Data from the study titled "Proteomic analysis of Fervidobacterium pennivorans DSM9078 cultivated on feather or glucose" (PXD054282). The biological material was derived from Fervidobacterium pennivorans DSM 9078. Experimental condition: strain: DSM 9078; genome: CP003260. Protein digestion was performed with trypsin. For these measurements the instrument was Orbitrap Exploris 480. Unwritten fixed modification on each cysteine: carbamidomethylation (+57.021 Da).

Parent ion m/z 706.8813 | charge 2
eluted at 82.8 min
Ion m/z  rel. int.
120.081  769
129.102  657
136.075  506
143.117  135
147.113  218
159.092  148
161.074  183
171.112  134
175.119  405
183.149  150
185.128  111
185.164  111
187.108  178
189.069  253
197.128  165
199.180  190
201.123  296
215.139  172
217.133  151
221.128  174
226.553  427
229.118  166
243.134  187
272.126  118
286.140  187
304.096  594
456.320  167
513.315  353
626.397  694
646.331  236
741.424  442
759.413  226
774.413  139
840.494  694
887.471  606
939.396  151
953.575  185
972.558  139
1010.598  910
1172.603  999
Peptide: GMDVGIVDLPIQR
Estimated probability: 0.99
Other contenders: none
Modified residues: none
Calculated mass: 1411.7493 Da
Mass error: -0.9 ppm
Cleavages seen: 9 of 12
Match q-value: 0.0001
Order not fixed by the main ion series: G1-M2, P10-Q12
Assignments:
ion	m/z
a2	161.074
y1	175.119
b2	189.069
b3	304.096
y4	513.315
y5	626.397
y6	741.424
y7	840.494
y8	953.575
y9	1010.598